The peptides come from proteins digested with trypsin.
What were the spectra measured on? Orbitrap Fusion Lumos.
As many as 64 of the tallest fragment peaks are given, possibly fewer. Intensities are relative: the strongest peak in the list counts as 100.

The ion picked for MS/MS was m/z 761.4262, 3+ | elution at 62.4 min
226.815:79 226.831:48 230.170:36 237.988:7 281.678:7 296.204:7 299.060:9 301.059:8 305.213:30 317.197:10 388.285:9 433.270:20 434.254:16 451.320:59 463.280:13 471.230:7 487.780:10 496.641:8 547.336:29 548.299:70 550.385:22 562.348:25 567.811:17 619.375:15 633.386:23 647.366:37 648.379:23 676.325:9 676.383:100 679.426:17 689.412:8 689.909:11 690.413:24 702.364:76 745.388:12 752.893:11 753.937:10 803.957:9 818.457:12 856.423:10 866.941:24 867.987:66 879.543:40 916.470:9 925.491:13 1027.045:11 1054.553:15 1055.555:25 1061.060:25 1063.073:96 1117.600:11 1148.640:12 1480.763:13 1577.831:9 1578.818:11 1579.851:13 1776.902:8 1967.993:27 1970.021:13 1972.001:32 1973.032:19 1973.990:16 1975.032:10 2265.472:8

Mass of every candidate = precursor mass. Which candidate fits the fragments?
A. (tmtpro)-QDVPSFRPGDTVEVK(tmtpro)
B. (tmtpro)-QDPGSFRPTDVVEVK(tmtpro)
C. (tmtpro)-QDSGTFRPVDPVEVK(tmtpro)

Answer A: (tmtpro)-QDVPSFRPGDTVEVK(tmtpro).

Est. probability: 99%
Assignments:
451.320	y1
550.385	y2
679.426	y3
879.543	y5
1148.640	y8
818.457	y12++
867.987	y13++
925.491	y14++
433.270	b1
548.299	b2
647.366	b3
567.811	b7++
702.364	b10++
752.893	b11++
866.941	b13++
916.470	b14++
1117.600	b7-NH3
619.375	a3
305.213	cleaved tag